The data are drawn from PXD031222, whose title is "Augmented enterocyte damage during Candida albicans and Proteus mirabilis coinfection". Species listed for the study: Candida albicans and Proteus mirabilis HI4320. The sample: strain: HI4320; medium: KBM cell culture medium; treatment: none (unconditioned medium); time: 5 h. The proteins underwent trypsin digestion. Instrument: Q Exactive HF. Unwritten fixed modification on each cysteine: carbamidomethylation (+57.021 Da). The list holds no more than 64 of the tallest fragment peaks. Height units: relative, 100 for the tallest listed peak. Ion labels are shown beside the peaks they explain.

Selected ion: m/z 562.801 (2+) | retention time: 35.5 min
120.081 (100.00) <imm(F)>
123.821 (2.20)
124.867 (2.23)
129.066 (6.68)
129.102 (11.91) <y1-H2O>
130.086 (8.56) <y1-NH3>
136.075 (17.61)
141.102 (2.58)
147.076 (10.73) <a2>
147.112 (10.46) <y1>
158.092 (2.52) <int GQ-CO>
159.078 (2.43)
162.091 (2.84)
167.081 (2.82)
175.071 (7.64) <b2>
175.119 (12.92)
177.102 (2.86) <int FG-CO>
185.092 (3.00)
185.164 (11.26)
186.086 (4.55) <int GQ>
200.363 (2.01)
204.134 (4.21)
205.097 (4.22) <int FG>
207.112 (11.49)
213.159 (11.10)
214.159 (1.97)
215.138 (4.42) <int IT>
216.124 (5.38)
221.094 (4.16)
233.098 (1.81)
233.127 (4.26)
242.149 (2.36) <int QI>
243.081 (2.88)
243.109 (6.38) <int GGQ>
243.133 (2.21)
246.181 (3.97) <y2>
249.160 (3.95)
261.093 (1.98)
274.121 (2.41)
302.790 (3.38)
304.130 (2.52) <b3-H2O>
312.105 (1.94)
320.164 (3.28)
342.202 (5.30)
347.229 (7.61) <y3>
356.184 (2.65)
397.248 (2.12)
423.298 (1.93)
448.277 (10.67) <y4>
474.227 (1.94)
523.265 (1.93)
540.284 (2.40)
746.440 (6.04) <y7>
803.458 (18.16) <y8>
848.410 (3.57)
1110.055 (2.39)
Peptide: SSFGGQITTVK
Conf.: very high, 99%
Modifications: none
Chemical formula: C49H81N13O17
Explained intensity: 59%
Bonds covered: 7 of 10
From protein: Regulator of ribonuclease activity A (rraA, B4F169)
Protein positions: 30-40
Organism: Proteus mirabilis
Measured neutral mass: 1123.587 Da